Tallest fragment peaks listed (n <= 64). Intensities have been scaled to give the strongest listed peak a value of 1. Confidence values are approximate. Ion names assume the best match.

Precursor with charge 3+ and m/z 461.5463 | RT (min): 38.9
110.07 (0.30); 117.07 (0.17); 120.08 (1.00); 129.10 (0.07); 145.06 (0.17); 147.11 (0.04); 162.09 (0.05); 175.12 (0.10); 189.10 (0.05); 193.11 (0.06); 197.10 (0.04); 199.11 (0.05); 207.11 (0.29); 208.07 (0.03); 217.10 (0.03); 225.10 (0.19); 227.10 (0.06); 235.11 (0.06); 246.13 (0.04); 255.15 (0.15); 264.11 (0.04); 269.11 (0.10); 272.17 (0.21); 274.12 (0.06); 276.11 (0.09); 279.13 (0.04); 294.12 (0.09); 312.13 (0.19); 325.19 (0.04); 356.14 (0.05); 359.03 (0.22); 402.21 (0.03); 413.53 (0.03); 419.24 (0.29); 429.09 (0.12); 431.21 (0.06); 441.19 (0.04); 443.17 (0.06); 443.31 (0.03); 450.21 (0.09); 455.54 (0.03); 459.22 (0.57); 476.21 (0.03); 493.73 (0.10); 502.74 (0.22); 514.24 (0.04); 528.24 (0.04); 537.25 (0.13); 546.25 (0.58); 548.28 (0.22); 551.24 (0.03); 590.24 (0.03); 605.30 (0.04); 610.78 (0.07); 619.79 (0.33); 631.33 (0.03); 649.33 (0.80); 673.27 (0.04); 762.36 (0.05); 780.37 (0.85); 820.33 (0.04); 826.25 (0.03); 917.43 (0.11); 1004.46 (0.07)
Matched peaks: 175.12 y1; 272.17 y2; 419.24 y3; 548.28 y4; 649.33 y5; 780.37 y6; 917.43 y7; 459.22 y7++; 1004.46 y8; 502.74 y8++; 546.25 y9++; 619.79 y10++; 413.53 y10+++; 145.06 b2; 255.15 y2-NH3; 402.21 y3-NH3; 631.33 y5-H2O; 762.36 y6-H2O; 450.21 y7-H2O++; 493.73 y8-H2O++; 537.25 y9-H2O++; 610.78 y10-H2O++; 274.12 b3-H2O; 117.07 a2; 455.54 p-H2O+++; 197.10 int(SH-CO); 207.11 int(SF-CO); 217.10 int(SF-H2O); 225.10 int(SH); 235.11 int(SF); 269.11 int(HM); 294.12 int(SSH-H2O); 312.13 int(SSH); 356.14 int(SHM); 443.17 int(SSHM); 110.07 Imm-H; 120.08 Imm-F
Suggested sequence: GSFSSHMTEFPR 0.99
PTMs: none; Chemical formula: C60H87N17O19S; Error: +6.2 ppm; Intensity explained: 84%; Protein's organism: Homo sapiens; Order not fixed by the main ion series: G1-S2

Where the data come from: organism=Homo sapiens. Fragmentation: HCD.